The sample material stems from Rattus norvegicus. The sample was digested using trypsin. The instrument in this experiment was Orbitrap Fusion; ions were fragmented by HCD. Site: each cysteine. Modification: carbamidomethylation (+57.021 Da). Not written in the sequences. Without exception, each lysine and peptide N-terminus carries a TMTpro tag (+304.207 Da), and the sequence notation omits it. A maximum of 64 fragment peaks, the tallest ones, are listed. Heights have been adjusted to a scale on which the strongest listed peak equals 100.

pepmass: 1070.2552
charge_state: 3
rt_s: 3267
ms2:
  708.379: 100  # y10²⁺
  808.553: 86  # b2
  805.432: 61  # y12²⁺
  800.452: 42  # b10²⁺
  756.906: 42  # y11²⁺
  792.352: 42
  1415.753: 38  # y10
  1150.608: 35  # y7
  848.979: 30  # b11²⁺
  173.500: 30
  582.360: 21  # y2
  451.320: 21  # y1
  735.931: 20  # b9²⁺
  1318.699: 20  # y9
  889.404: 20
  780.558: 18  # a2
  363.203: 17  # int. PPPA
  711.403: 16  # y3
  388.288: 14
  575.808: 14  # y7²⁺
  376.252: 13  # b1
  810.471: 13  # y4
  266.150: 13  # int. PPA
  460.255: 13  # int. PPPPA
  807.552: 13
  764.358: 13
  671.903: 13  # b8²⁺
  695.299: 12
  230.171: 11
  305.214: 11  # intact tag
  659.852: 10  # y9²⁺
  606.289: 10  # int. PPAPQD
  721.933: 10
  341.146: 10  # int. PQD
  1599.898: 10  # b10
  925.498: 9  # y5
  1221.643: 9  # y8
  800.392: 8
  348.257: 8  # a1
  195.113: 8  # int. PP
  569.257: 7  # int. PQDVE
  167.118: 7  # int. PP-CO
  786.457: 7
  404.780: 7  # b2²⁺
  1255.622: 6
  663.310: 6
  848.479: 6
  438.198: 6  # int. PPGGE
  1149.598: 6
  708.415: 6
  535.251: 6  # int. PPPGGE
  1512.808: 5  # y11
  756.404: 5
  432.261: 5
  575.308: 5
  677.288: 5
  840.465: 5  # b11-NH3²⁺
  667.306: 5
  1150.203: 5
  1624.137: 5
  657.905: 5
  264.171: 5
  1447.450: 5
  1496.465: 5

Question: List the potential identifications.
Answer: AKPPPGGEQEPPPPAPQDVEMK
Confidence: 0.99

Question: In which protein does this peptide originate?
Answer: 26S proteasome non-ATPase regulatory subunit 3 (Psmd3, A6HIT6), residues 15 to 36.

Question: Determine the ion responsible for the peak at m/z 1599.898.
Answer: m/z 1599.898 represents b10, namely the first 10 residues (AKPPPGGEQE), charge 1+.

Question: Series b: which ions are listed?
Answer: b1, b2, b8, b9, b10 and b11.